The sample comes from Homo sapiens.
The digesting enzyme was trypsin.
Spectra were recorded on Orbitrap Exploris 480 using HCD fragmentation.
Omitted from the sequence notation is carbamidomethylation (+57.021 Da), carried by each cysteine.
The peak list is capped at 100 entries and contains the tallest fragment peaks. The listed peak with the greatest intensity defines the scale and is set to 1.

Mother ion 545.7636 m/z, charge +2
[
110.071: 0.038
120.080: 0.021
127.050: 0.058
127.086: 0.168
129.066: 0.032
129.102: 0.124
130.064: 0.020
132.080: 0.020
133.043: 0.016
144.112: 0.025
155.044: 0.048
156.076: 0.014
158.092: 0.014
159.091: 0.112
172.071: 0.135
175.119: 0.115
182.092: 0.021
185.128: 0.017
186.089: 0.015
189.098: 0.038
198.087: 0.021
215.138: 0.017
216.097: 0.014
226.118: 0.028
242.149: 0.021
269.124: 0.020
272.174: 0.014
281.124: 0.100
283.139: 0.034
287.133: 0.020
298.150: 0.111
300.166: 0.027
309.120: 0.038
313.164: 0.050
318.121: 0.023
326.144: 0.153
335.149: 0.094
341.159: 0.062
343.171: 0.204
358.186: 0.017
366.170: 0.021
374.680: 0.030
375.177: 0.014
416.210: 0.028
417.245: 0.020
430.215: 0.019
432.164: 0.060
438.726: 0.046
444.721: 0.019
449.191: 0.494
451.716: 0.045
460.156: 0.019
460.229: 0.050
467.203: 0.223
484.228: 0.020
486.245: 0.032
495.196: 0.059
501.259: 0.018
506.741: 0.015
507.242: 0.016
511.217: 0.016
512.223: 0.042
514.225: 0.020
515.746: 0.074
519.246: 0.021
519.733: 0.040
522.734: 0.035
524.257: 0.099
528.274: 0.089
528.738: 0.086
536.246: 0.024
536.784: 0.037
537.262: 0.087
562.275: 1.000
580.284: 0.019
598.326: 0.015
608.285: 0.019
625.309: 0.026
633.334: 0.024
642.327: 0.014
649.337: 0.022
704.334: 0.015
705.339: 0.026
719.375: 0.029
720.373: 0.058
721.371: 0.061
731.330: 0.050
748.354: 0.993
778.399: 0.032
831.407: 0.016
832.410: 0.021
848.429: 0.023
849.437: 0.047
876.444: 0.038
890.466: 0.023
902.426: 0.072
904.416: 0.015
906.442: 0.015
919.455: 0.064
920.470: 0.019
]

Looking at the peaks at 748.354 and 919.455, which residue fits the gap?
They sit 171.101 apart, and that matches lysine (K) with carbamylation (residue mass 171.101).

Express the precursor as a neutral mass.
Taking the proton mass 1.00728 off the m/z and then multiplying by 2 gives 1089.513 Da.

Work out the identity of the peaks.
imm. C(cam) (133.043) | b2-NH3+ (155.044) | y1-NH3+ (158.092) | imm. W (159.091) | b2+ (172.071) | y1+ (175.119) | y2-NH3+ (318.121) | b3-NH3+ (326.144) | y2+ (335.149) | b3+ (343.171) | K(carb)W internal (358.186) | y5-NH3++ (366.170) | y5++ (374.680) | y3-NH3+ (432.164) | y3+ (449.191) | y6-NH3++ (451.716) | y6++ (460.229) | b4-NH3+ (512.223) | y4+ (562.275) | b5-NH3+ (625.309) | b5+ (642.327) | y5-NH3+ (731.330) | y5+ (748.354) | y6-NH3+ (902.426) | y6+ (919.455)

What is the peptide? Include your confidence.
GNK(carb)WLNCR
Confidence in the match: 0.90

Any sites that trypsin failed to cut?
No, none.

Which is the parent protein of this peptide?
Neutrophil collagenase (MMP8, P22894), residues 458 to 465.

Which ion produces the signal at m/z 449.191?
m/z 449.191 is identified as y3+, representing the last 3 residues (NCR), charge 1+.